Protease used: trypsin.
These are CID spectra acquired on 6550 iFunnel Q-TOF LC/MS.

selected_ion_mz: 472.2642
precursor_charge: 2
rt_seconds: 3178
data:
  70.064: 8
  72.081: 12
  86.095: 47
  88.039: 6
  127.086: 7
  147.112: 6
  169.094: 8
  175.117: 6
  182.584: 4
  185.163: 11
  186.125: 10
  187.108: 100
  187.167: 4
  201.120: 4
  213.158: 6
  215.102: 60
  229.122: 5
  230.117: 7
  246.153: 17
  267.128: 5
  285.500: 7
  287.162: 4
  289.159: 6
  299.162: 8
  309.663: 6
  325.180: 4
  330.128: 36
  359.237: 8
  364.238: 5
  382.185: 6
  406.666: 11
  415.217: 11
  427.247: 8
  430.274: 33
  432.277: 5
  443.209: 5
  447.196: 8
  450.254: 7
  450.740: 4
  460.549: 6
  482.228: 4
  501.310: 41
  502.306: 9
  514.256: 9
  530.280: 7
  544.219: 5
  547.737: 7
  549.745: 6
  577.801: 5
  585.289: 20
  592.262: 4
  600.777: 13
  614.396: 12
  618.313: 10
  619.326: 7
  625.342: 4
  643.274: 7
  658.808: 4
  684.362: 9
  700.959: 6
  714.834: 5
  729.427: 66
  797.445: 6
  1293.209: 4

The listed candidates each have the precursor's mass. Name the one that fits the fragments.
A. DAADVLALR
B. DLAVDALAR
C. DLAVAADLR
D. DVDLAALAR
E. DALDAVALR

Answer: D (DVDLAALAR). Matched b and y ions: 3 for A, 7 for B, 2 for C, 12 for D and 3 for E.

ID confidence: secure, 99%
Annotation: imm. V at 72.081, imm. L/I at 86.095, a1 at 88.039, y1 at 175.117, a2 at 187.108, b2 at 215.102, y2 at 246.153, b3 at 330.128, y3 at 359.237, a4 at 415.217, y4 at 430.274, b4 at 443.209, y5 at 501.310, b5 at 514.256, b6 at 585.289, y6 at 614.396, y7 at 729.427